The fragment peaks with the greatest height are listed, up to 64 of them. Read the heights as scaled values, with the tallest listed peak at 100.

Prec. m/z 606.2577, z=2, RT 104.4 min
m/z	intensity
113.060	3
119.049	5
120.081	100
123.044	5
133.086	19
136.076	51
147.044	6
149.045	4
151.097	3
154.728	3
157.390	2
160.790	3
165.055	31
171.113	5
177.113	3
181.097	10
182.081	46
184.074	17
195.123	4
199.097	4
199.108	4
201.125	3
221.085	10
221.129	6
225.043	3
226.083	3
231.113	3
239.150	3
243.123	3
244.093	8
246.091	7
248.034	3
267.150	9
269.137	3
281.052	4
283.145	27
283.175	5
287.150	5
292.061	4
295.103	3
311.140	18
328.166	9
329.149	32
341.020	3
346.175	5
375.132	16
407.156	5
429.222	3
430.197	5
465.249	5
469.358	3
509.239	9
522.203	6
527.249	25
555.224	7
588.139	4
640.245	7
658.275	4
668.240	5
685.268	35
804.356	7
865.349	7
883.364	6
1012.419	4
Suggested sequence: YFMNEPTFY 0.99
Chemical formula: C59H74N10O16S
Theoretical neutral mass: 1210.5005 Da
Backbone bonds with an ion: 5 of 8
Residues the ladder does not order: Y1-F2, M3-E5
Fragment assignments:
113.060	3	unknown
119.049	5	unknown
120.081	100	immonium F
123.044	5	unknown
133.086	19	unknown
136.076	51	immonium Y
147.044	6	unknown
149.045	4	unknown
151.097	3	unknown
154.728	3	unknown
157.390	2	unknown
160.790	3	unknown
165.055	31	unknown
171.113	5	internal-PT-28
177.113	3	unknown
181.097	10	internal-PT-18
182.081	46	y(1)
184.074	17	unknown
195.123	4	unknown
199.097	4	unknown
199.108	4	internal-PT
201.125	3	unknown
221.085	10	unknown
221.129	6	unknown
225.043	3	unknown
226.083	3	internal-NE-18
231.113	3	unknown
239.150	3	unknown
243.123	3	unknown
244.093	8	internal-NE
246.091	7	internal-MN
248.034	3	unknown
267.150	9	unknown
269.137	3	unknown
281.052	4	unknown
283.145	27	a(2)
283.175	5	unknown
287.150	5	unknown
292.061	4	unknown
295.103	3	unknown
311.140	18	b(2)
328.166	9	internal-PTF-18
329.149	32	y(2)
341.020	3	unknown
346.175	5	internal-PTF
375.132	16	internal-MNE
407.156	5	unknown
429.222	3	unknown
430.197	5	y(3)
465.249	5	unknown
469.358	3	unknown
509.239	9	y(4)-18
522.203	6	internal-FMNE
527.249	25	y(4)
555.224	7	unknown
588.139	4	unknown
640.245	7	unknown
658.275	4	unknown
668.240	5	b(5)-17
685.268	35	b(5)
804.356	7	unknown
865.349	7	b(7)-18
883.364	6	b(7)
1012.419	4	b(8)-18

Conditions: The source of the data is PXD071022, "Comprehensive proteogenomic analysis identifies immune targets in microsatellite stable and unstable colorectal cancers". Organism of origin: Homo sapiens. Conditions of this sample: material: primary tumor tissue (colon); clinical group: gastrointestinal stromal tumor; extract: HLA class I peptides (W6/32 immunoprecipitation). Proteolytic digestion was not part of the sample preparation. Spectra were acquired on Orbitrap Ascend.